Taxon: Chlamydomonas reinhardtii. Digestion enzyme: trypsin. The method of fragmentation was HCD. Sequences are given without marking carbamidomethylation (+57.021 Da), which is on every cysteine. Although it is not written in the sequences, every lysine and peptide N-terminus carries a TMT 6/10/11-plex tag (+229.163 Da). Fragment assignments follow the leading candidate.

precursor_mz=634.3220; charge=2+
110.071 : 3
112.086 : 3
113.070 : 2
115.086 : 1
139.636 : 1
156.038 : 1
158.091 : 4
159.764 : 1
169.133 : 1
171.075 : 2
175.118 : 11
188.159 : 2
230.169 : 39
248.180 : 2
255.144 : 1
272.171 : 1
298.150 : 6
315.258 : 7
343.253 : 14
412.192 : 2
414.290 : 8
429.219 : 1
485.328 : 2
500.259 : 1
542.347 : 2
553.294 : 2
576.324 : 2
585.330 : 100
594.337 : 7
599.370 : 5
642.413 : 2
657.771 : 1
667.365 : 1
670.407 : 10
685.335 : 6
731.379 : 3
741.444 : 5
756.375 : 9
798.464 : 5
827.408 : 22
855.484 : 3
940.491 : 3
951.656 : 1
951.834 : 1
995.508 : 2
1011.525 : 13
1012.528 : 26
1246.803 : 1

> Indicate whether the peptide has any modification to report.
Yes; phosphorylation on S11.

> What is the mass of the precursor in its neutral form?
Neutral mass = 2 × (m/z − 1.00728) = 1266.629 Da.

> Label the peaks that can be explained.
112.086	imm(R-17)
158.091	y1-17
175.118	y1
230.169	cleaved tag
315.258	a1
343.253	b1
414.290	b2
429.219	y5-98
485.328	b3
500.259	y6-98
542.347	b4
585.330	p-98(2+)
599.370	b5
642.413	a6
670.407	b6
685.335	y9-98
741.444	b7
756.375	y10-98
798.464	b8
827.408	y11-98
855.484	b9

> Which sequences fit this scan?
LAAGGAAGGAS(ph)R
Confidence in the match: 0.99
Alternative assignments: none

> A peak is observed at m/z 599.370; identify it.
m/z 599.370 is labelled b5, which refers to the first 5 residues (LAAGG), charge 1+.

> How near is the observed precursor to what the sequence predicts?
With a calculated m/z of 634.3215, the error comes to +0.8 ppm.

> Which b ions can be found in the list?
b1, b2, b3, b4, b5, b6, b7, b8 and b9.

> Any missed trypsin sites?
Missed sites: 0.